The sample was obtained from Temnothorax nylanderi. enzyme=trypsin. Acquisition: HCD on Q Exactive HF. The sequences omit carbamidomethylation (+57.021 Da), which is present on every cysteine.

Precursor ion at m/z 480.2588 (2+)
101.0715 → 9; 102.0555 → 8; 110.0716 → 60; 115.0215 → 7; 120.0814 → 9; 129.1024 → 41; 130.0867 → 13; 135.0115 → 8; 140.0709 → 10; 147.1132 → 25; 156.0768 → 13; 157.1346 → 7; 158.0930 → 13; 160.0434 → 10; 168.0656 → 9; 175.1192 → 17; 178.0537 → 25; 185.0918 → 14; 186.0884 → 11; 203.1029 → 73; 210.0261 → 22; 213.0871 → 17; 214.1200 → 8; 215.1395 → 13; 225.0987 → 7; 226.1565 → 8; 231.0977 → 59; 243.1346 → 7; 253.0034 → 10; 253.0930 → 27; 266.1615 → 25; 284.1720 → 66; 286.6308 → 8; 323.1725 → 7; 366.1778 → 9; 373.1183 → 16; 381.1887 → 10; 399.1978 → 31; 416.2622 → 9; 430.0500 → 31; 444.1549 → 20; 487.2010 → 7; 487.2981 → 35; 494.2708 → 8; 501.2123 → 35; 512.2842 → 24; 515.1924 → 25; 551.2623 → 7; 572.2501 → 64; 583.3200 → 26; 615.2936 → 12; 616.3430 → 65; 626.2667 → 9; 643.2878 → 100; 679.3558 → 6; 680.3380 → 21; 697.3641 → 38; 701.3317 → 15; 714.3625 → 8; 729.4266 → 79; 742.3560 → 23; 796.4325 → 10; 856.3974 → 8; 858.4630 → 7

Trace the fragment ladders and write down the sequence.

Neutral mass 958.503 Da (precursor m/z 480.2588, 2+).

The y-ion series, read from the C-terminus, with a start of 19.018 (water plus a proton):
y1 175.1192: +156.1014 = R
y3 416.2622: +241.1430 = a gap that may be L/I + Q (this step gives no order)
y4 487.2981: +71.0359 = A
y5 616.3430: +129.0449 = E
y6 729.4266: +113.0836 = L/I
y7 858.4630: +129.0364 = E
From the last y ion up to MH+: 101.05 = T

Reading, N- to C-terminus: TELEA[241.1430]R (unresolved stretches are given as masses). L stands for leucine or isoleucine, which have the same mass.

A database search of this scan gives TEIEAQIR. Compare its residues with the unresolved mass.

QI accounts for the 241.1430 gap (calc. 241.143).
Total: 958.508 Da calculated, 958.503 Da from the precursor.

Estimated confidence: good
Peak identities:
101.0715,imm(Q)
102.0555,imm(E)
158.0930,y1-NH3
175.1192,y1
203.1029,a2
213.0871,b2-H2O
231.0977,b2
416.2622,y3
487.2981,y4
616.3430,y5
729.4266,y6
858.4630,y7